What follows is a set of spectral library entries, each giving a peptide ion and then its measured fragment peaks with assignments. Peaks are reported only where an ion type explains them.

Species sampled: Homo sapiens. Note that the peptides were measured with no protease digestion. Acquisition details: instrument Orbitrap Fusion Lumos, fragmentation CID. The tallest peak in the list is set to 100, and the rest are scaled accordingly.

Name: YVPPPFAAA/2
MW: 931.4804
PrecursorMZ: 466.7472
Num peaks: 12
161.092 6 y2
235.144 47 a2
263.139 61 b2
379.201 5 y4
439.237 7 b4-H2O
476.248 8 y5
573.303 6 y6
581.307 25 int(PPPFAA)
670.357 100 y7
701.362 7 b6
772.403 45 b7
843.440 29 b8
Conf.: 99%

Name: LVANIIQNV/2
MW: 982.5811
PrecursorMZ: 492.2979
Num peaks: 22
185.165 4 a2
213.159 4 b2
215.102 5 y2-NH3
232.129 19 y2
242.150 3 int(IQ)
284.198 3 b3
342.177 8 y3-H2O
343.160 8 y3-NH3
360.187 53 y3
398.239 16 b4
473.271 100 y4
494.297 9 b5-NH3
511.323 78 b5
586.355 13 y5
607.381 16 b6-NH3
624.408 52 b6
700.399 7 y6
735.439 12 b7-NH3
752.463 33 b7
771.431 5 y7
849.481 4 b8-NH3
866.509 17 b8
Conf.: 99%

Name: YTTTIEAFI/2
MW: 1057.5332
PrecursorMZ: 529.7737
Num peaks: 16
191.117 6 int(AF-CO)
219.113 11 int(AF)
279.170 18 y2
348.155 5 b3-H2O
350.207 46 y3
461.240 4 y4-H2O
479.250 100 y4
562.287 24 b5-H2O
580.297 75 b5
592.334 2 y5
691.331 10 b6-H2O
709.340 73 b6
762.367 6 b7-H2O
780.378 22 b7
909.434 13 b8-H2O
927.446 56 b8
Conf.: 99%

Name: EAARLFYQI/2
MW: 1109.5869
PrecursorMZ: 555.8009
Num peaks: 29
242.150 14 y2-H2O
243.134 10 y2-NH3
260.160 16 y2
292.129 34 int(YQ)
311.139 1 int(FY)
335.687 2 b6-H2O++
406.197 15 y3-NH3
410.214 4 b4-H2O
417.218 21 b7-H2O++
423.223 37 y3
426.227 2 b7++
428.225 7 b4
439.197 3 int(FYQ)
481.248 14 b8-H2O++
481.744 15 b8-NH3++
490.253 77 b8++
513.313 2 a5
523.298 13 b5-H2O
541.309 4 b5
570.292 7 y4
670.367 100 b6-H2O
683.376 5 y5
688.378 41 b6
833.431 40 b7-H2O
839.477 3 y6
851.441 33 b7
910.516 4 y7
961.489 37 b8-H2O
979.499 15 b8
Conf.: 99%

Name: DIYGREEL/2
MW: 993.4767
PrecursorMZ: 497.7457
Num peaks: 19
201.123 37 a2
229.118 17 b2
243.134 2 y2-H2O
374.685 1 y6-H2O++
383.689 38 y6++
392.181 8 b3
431.714 5 y7-NH3++
432.197 3 b7++
488.741 1 p-H2O++
546.288 1 y4
603.309 26 y5
605.304 2 b5
734.344 2 b6
748.361 2 y6-H2O
749.344 1 y6-NH3
766.372 100 y6
845.380 3 b7-H2O
862.425 1 y7-NH3
863.387 18 b7
Conf.: 99%

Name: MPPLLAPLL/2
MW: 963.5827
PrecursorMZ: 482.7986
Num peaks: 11
183.148 2 int(PL-CO)
211.144 4 int(PL)
245.185 1 y2
342.238 80 y3
413.275 51 y4
439.236 4 b4
526.361 2 y5
552.320 55 b5
623.357 100 b6
720.416 4 b7
833.494 37 b8
Conf.: 98%